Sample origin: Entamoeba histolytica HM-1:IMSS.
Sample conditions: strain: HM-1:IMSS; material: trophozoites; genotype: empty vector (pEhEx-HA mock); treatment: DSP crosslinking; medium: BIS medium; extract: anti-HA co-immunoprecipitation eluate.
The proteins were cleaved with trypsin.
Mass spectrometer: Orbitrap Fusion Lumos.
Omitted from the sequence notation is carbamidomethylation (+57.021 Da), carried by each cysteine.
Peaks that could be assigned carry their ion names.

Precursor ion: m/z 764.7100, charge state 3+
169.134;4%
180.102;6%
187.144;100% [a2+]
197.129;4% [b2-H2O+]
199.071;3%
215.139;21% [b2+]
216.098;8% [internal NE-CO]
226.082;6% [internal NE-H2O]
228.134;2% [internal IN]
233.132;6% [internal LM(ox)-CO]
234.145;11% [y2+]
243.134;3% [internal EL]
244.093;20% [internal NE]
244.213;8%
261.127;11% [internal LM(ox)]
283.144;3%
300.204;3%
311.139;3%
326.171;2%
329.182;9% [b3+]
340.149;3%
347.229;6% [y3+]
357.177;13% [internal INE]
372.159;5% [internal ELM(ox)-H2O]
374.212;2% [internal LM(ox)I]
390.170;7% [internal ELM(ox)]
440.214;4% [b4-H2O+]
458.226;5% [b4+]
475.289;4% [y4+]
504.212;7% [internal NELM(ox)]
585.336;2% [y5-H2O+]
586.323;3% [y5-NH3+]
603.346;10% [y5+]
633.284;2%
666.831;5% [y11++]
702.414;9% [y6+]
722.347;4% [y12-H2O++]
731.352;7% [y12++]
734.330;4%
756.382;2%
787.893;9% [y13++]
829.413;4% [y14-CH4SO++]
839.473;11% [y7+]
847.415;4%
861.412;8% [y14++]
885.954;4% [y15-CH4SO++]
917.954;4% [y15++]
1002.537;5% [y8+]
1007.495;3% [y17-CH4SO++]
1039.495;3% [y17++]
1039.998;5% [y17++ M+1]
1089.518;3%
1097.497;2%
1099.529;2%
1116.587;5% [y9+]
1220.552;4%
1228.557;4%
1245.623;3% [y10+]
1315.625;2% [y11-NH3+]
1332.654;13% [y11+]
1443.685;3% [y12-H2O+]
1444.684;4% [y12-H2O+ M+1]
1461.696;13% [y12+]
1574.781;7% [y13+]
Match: TINELM(ox)IESENYHVQQLSK
P(correct): 99%
Other contenders: -
Modified residues: oxidation on M6
Formula: C98H158N26O35S
Backbone bonds with an ion: 16 of 18
Protein match: Phosphoribulokinase /uridine kinase family protein (EHI_087540, C4LXT6)
Residues: 247-265
Taxon: Entamoeba histolytica
Precursor neutral mass: 2291.108 Da
Order taken from the database: T1-I2, S18-K19